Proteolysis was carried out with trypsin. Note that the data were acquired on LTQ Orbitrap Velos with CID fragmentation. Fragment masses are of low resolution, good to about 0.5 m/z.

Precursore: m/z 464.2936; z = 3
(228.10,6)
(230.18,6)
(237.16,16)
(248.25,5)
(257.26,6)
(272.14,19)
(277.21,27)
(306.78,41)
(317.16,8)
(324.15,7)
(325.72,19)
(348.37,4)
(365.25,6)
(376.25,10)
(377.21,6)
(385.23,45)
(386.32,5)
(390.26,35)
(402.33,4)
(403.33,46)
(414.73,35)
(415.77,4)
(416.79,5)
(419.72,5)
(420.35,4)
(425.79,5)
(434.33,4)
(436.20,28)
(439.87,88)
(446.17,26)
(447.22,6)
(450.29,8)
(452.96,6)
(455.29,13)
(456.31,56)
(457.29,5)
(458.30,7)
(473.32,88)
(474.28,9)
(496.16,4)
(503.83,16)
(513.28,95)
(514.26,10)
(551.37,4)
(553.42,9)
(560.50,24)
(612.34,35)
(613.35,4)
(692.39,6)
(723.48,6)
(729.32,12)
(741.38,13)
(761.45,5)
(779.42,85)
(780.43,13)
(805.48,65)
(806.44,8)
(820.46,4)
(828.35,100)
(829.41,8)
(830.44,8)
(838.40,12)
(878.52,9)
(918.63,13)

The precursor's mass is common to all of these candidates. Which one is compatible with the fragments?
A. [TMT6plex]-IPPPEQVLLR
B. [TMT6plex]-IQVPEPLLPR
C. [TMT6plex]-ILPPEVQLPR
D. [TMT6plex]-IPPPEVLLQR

C. The counts of b and y ions that match are 1 for A, 2 for B, 13 for C and 2 for D.

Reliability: confident
Fragment assignments:
257.26 y4^2+
272.14 y2
277.21 b3^2+
306.78 y5^2+
325.72 b4^2+
385.23 y3
386.32 y3 isotope
390.26 b5^2+
419.72 y7^2+
439.87 b6^2+
456.31 b2
457.29 b2 isotope
503.83 b7^2+
513.28 y4
514.26 y4 isotope
553.42 b3
560.50 b8^2+
612.34 y5
613.35 y5 isotope
741.38 y6
761.45 b5-H2O
779.42 b5
780.43 b5 isotope
820.46 y7-H2O
838.40 y7
878.52 b6